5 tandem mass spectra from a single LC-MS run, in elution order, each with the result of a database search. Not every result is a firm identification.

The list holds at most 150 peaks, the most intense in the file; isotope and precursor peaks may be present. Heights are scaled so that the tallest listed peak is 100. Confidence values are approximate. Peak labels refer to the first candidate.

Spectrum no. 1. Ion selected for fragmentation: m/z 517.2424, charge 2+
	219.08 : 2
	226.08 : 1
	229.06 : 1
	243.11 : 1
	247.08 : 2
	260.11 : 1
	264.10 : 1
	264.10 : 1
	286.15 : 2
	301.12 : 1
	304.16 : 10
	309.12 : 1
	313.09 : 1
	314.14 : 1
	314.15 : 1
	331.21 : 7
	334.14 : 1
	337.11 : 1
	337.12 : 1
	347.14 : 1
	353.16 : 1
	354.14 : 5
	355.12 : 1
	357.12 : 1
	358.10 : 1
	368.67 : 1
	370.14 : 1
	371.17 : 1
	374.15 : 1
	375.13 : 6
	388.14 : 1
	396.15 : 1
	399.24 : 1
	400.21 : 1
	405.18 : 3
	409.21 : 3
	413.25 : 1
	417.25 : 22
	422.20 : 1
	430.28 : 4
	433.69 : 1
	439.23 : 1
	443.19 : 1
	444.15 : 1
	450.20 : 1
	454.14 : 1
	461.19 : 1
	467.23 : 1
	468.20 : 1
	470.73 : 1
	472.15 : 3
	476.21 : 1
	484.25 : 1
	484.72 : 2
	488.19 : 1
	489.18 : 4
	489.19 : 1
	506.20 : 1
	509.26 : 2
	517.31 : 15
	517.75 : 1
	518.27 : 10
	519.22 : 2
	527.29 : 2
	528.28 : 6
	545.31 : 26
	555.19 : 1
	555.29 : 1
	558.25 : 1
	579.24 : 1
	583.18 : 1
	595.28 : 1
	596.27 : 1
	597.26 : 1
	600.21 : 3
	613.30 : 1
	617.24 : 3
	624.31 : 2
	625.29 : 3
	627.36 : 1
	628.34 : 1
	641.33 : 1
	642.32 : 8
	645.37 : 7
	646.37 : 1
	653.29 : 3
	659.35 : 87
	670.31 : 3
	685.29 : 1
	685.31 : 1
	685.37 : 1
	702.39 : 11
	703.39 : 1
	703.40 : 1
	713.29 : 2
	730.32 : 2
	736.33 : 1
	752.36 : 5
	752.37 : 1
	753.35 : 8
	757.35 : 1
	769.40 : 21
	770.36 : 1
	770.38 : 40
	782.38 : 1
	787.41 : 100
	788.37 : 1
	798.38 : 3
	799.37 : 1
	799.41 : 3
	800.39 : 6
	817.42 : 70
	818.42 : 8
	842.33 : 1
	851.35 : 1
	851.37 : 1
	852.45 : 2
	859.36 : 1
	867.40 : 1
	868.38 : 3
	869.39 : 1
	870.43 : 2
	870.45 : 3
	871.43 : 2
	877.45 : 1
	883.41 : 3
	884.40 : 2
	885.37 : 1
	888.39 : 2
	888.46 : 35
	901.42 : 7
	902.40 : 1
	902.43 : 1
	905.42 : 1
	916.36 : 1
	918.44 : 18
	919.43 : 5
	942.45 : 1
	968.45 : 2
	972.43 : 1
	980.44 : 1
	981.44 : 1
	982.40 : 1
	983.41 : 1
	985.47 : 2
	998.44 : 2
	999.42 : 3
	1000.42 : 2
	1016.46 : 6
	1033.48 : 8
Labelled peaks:
304.16  y2
417.25  y3
545.31  y4
659.35  y5
787.41  y6
918.44  y7
247.08  b2
375.13  b3
489.18  b4
617.24  b5
730.32  b6
859.36  b7
286.15  y2-H2O
399.24  y3-H2O
527.29  y4-H2O
528.28  y4-NH3
641.33  y5-H2O
642.32  y5-NH3
769.40  y6-H2O
770.38  y6-NH3
901.42  y7-NH3
229.06  b2-H2O
357.12  b3-H2O
472.15  b4-NH3
600.21  b5-NH3
713.29  b6-NH3
842.33  b7-NH3
219.08  a2
347.14  a3
461.19  a4
1033.48  prec
243.11  int QN
371.17  int QNQ
374.15  int MQN
484.25  int QNQL
902.43  y7-NH3 M+1
First choice: N(+0.98)MQNQLER (prob. 0.98)

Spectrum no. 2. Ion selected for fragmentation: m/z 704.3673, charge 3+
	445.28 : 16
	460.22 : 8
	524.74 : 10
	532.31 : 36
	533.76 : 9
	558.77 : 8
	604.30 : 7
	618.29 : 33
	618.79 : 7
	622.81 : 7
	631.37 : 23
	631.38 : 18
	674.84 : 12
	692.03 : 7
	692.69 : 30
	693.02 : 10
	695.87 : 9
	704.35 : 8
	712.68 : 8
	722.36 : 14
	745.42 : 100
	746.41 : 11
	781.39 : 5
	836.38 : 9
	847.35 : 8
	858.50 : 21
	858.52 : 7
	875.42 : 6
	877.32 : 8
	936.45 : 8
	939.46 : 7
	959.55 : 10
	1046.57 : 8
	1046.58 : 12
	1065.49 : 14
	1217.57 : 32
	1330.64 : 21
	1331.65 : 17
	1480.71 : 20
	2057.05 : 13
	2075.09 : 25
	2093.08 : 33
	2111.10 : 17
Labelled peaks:
445.28  y5
532.31  y6
631.38  y7
745.42  y8
858.50  y9
959.55  y10
1046.58  y11
722.36  b6
836.38  b7
1065.49  b10
1480.71  b14
460.22  b8-H2O++
524.74  b10-NH3++
618.29  b12-H2O++
674.84  b13-H2O++
781.39  b15-H2O++
618.79  b12-H2O++ M+1
First choice: VKFN(+0.98)TMNTGASTINVSGLGAK (prob. 0.60); VKFNTMN(+0.98)TGASTINVSGLGAK (prob. 0.20); another sequence or form (prob. 0.20)

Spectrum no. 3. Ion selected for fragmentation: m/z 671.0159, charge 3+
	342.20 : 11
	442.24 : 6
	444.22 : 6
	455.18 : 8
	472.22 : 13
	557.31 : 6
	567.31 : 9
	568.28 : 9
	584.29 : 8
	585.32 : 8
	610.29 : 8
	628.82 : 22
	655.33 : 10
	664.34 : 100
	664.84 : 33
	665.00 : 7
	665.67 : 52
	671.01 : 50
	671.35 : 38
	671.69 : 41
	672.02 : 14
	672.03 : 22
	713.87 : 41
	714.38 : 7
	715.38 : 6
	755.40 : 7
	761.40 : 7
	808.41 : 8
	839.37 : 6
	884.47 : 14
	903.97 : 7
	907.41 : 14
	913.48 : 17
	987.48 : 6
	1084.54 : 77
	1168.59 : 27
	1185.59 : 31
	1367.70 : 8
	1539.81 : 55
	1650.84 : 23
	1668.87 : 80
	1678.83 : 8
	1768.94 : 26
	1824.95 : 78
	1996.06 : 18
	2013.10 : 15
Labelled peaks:
987.48  y8
1084.54  y9
1185.59  y10
628.82  y11++
664.34  y12++
713.87  y13++
1539.81  y14
1668.87  y15
884.47  y16++
1824.95  y17
472.22  b4
755.40  b7
1650.84  b15
584.29  y10-H2O++
655.33  y12-H2O++
761.40  y14-H2O++
903.97  y17-H2O++
444.22  a4
665.00  prec-H2O+++
671.01  prec+++
342.20  int VEL
664.84  y12++ M+1
671.35  prec+++ M+1
671.69  prec+++ M+2
672.02  prec+++ M+3
672.03  prec+++ M+3
First choice: WGVELVAATPFN(+0.98)HQVDVK (prob. 0.75); WGVELVAATPFNHQ(+0.98)VDVK (prob. 0.15)

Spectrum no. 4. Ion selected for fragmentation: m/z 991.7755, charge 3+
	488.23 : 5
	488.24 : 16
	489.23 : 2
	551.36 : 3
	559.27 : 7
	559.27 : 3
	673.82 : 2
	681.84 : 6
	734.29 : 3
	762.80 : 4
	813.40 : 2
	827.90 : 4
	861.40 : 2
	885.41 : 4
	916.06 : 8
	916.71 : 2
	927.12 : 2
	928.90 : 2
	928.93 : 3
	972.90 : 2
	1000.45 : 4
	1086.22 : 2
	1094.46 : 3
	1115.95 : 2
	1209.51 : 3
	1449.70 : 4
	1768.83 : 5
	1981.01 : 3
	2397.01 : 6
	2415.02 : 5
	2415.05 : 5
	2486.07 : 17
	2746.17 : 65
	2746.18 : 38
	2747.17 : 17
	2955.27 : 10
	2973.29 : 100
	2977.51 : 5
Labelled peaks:
488.24  y4
559.27  y5
734.29  y13++
762.80  y14++
2746.17  y24
916.06  y24+++
551.36  b5
681.84  b11++
1449.70  b12
1768.83  b15
2415.02  b21
2486.07  b22
2397.01  b21-H2O
2973.29  prec
2747.17  y24 M+1
First choice: NLPLIDEH(+57.02)EMLSGFDDDDDSVAPEDK (prob. 0.20); NLPLIDEHEM(+57.02)LSGFDDDDDSVAPEDK (prob. 0.10); another sequence or form (prob. 0.70)

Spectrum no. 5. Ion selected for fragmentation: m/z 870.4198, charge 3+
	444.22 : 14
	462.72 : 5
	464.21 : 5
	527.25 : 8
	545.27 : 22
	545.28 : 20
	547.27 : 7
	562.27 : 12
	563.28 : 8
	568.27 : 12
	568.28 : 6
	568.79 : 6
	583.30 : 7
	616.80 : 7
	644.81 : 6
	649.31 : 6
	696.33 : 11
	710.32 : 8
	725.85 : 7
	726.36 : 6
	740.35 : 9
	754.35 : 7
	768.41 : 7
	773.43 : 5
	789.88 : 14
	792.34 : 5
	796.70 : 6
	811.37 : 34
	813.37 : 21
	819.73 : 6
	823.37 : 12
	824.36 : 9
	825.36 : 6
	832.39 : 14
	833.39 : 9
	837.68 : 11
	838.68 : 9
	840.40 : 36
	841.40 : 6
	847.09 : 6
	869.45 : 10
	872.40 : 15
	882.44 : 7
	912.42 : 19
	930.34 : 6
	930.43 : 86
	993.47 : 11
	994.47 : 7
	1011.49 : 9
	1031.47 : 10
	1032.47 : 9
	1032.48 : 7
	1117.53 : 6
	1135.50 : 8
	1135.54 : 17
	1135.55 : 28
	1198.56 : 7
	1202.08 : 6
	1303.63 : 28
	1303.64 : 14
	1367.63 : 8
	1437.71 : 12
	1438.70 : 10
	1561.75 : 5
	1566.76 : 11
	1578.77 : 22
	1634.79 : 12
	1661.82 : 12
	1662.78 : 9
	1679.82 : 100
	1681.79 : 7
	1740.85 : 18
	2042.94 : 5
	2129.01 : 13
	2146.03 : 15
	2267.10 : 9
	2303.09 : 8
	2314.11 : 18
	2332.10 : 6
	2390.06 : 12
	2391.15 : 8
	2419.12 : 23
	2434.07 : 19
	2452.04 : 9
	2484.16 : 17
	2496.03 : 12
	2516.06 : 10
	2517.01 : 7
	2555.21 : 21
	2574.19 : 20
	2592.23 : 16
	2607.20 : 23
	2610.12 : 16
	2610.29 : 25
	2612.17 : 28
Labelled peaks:
464.21  y4
930.43  y9
1031.47  y10
696.33  b6
811.37  b7
1135.54  b10
1303.63  b12
1578.77  b14
1679.82  b15
2146.03  b20
2332.10  b21
2419.12  b22
912.42  y9-H2O
1117.53  b10-H2O
1561.75  b14-NH3
1661.82  b15-H2O
1662.78  b15-NH3
2129.01  b20-NH3
2314.11  b21-H2O
2391.15  a22
444.22  int PAFQ
545.27  int PAFQT
1032.47  y10 M+1
1032.48  y10 M+1
First choice: TYGFLNDPNLPAFQTPPSQGWSTA (prob. 0.90)

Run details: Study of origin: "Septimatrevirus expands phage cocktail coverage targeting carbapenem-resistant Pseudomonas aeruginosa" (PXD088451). The protein sample was treated with trypsin for digestion. For these measurements the instrument was timsTOF HT.